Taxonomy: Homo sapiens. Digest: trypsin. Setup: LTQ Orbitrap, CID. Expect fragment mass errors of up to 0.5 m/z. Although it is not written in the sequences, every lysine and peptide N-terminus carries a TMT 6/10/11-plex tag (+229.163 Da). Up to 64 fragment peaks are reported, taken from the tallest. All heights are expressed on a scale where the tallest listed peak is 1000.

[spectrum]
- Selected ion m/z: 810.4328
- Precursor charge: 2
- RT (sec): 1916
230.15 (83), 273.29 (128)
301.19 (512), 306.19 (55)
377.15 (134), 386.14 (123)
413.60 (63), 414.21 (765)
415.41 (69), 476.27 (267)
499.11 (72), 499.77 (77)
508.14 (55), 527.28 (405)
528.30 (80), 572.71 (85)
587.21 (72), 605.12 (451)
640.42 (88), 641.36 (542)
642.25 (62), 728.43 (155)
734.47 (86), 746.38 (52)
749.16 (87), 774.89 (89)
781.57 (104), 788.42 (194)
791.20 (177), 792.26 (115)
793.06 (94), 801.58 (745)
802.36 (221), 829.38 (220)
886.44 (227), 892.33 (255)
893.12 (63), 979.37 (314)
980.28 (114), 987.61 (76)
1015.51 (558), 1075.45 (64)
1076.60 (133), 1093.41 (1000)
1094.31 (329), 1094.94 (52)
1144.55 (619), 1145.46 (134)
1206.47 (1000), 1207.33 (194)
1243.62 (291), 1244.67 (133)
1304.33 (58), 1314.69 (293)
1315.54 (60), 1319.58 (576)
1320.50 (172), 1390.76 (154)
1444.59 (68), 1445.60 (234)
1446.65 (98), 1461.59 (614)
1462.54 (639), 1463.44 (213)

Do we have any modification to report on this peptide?
Nope.

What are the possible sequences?
#1 ALINSTGEEVAMR (confidence 0.99)

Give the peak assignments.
{"301.19": "b1", "306.19": "y2", "377.15": "y3", "386.14": "a2", "414.21": "b2", "415.41": "b2 iso1", "476.27": "y4", "527.28": "b3", "528.30": "b3 iso1", "587.21": "y5-H2O", "605.12": "y5", "641.36": "b4", "642.25": "b4 iso1", "728.43": "b5", "734.47": "y6", "791.20": "y7", "792.26": "y7 iso1", "801.58": "prec-H2O^2", "829.38": "b6", "886.44": "b7", "892.33": "y8", "979.37": "y9", "980.28": "y9 iso1", "987.61": "a8", "1015.51": "b8", "1075.45": "y10-H2O", "1093.41": "y10", "1094.31": "y10 iso1", "1144.55": "b9", "1145.46": "b9 iso1", "1206.47": "y11", "1207.33": "y11 iso1", "1243.62": "b10", "1244.67": "b10 iso1", "1314.69": "b11", "1315.54": "b11 iso1", "1319.58": "y12", "1320.50": "y12 iso1", "1445.60": "b12", "1446.65": "b12 iso1"}